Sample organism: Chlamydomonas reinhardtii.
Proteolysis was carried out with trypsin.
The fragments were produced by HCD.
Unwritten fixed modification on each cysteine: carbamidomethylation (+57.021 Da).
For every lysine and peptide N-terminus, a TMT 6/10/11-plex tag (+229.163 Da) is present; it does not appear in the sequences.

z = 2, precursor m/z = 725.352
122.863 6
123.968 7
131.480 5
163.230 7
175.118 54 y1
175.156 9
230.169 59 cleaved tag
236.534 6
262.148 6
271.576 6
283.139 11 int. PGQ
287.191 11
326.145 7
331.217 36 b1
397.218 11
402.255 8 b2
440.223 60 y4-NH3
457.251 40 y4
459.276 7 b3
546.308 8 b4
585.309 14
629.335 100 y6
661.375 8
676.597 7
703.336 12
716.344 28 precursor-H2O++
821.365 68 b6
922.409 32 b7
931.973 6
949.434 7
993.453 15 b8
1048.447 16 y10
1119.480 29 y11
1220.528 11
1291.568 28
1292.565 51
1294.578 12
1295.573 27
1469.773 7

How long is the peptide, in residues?
Peptide length = 12 residues.

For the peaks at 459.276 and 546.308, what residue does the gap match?
A difference of 87.032 is observed; it matches serine (S), residue mass 87.032.

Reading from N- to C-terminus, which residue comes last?
R = arginine.

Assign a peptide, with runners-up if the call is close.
{"TAGSCDTAPGQR": "99%"}

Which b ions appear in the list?
b1, b2, b3, b4, b6, b7 and b8.

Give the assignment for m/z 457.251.
mz=457.251; ion=y4; description=the last 4 residues (PGQR), charge 1+

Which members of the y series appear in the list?
y1, y4, y6, y10 and y11.